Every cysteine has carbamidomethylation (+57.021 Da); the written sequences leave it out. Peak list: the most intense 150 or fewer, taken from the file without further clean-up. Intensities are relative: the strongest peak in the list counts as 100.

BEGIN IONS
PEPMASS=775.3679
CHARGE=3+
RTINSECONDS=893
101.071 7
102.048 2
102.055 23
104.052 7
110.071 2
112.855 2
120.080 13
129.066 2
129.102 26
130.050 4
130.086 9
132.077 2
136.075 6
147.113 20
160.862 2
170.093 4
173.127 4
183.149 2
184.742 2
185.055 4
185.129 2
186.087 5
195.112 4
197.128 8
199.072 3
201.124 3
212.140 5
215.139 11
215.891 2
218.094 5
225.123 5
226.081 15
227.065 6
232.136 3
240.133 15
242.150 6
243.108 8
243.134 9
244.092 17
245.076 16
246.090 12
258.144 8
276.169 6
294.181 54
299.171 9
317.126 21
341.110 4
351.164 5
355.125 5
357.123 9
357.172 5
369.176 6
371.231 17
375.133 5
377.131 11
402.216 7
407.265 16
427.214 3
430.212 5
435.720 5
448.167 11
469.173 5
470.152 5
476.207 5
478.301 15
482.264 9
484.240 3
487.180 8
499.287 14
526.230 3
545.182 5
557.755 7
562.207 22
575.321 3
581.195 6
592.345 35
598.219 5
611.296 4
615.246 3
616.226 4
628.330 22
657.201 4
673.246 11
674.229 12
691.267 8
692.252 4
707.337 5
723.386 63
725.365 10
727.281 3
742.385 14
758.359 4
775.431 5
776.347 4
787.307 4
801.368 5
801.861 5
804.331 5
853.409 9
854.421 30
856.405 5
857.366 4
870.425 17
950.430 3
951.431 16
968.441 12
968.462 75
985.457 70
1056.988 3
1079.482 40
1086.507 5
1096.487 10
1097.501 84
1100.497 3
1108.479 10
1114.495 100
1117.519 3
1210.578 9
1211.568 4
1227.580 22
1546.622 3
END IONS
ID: KELQENQDEIENMMNAIFK 0.99
PTMs: none
Elemental formula: C98H158N26O35S2
Theoretical neutral mass: 2323.0824 Da
Explained intensity: 80%
Bonds covered: 17 of 18
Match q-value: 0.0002
Ions assigned: [(147.113, "y1"), (294.181, "y2"), (407.265, "y3"), (478.301, "y4"), (592.345, "y5"), (723.386, "y6"), (854.421, "y7"), (968.462, "y8"), (1097.501, "y9"), (1210.578, "y10"), (258.144, "b2"), (371.231, "b3"), (499.287, "b4"), (628.330, "b5"), (742.385, "b6"), (870.425, "b7"), (435.720, "b7^2"), (985.457, "b8"), (1114.495, "b9"), (557.755, "b9^2"), (1227.580, "b10"), (801.368, "b13^2"), (129.102, "y1-H2O"), (130.086, "y1-NH3"), (276.169, "y2-H2O"), (575.321, "y5-NH3"), (951.431, "y8-NH3"), (1079.482, "y9-H2O"), (240.133, "b2-H2O"), (482.264, "b4-NH3"), (611.296, "b5-NH3"), (853.409, "b7-NH3"), (427.214, "b7-NH3^2"), (968.441, "b8-NH3"), (1096.487, "b9-H2O"), (950.430, "b16-H2O^2"), (1086.507, "a9"), (185.129, "int(AI)"), (186.087, "int(NA)"), (215.139, "int(EL-CO)"), (218.094, "int(NM-CO)"), (225.123, "int(EL-H2O)"), (226.081, "int(EN-H2O)"), (227.065, "int(DE-H2O)"), (242.150, "int(LQ)"), (243.108, "int(NQ)"), (243.134, "int(EL)"), (244.092, "int(EN)"), (245.076, "int(DE)"), (246.090, "int(NM)"), (299.171, "int(NAI)"), (317.126, "int(MNA)"), (357.123, "int(ENM-H2O)"), (375.133, "int(ENM)"), (377.131, "int(NMM)"), (430.212, "int(MNAI)"), (448.167, "int(MMNA)"), (487.180, "int(ENQD)"), (101.071, "Imm-Q"), (102.055, "Imm-E"), (104.052, "Imm-M"), (120.080, "Imm-F")]

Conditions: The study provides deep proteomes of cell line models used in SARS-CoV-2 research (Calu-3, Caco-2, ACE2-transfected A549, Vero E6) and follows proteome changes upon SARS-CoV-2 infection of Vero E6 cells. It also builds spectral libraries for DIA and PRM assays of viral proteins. Recorded for this sample: material: cells. The sample was digested using trypsin. The mass spectrometer used for acquisition was Orbitrap Fusion Lumos.